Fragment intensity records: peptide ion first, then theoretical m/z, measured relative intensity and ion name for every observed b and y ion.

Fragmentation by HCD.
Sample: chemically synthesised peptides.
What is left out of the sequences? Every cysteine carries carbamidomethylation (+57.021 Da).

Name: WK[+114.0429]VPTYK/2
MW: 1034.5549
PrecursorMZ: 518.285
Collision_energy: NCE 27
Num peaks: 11
147.113 25 y1
310.176 13 y2
411.224 5 y3
425.245 3 y6++
429.224 22 b2
508.277 72 y4
528.293 30 b3
607.345 100 y5
726.393 8 b5
849.483 25 y6
889.457 14 b6

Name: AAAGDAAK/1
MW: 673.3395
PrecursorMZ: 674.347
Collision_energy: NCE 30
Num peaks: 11
143.081 10 b2
147.113 15 y1
214.119 11 b3
218.150 24 y2
289.187 76 y3
386.167 46 b5
404.214 21 y4
457.204 100 b6
461.235 31 y5
528.241 62 b7
532.273 45 y6

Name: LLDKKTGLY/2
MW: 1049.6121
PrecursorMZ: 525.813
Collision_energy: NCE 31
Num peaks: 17
182.081 66 y1
227.175 32 b2
295.165 6 y2
342.202 9 b3
355.216 6 y6++
378.734 4 b7++
412.729 29 y7++
435.276 7 b8++
453.234 2 y4
469.271 100 y8++
581.329 18 y5
699.440 2 b6
709.424 22 y6
756.461 21 b7
824.451 88 y7
869.545 7 b8
937.535 24 y8

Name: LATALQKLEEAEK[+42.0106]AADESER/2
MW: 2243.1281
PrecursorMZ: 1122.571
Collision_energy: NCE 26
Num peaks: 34
175.119 16 y1
286.176 16 b3
357.213 33 b4
391.194 27 y3
470.297 28 b5
520.236 59 y4
598.356 31 b6
635.263 24 y5
706.300 36 y6
726.451 25 b7
777.337 53 y7
823.897 19 y14++
839.535 53 b8
887.926 33 y15++
944.468 21 y16++
947.443 43 y8
968.578 38 b9
979.987 29 y17++
1030.511 44 y18++
1066.029 15 y19++
1076.485 39 y9
1097.620 33 b10
1147.523 61 y10
1168.657 16 b11
1276.565 61 y11
1297.700 17 b12
1405.608 80 y12
1467.805 20 b13
1518.692 100 y13
1538.842 16 b14
1609.880 7 b15
1646.787 40 y14
1724.906 17 b16
1774.845 24 y15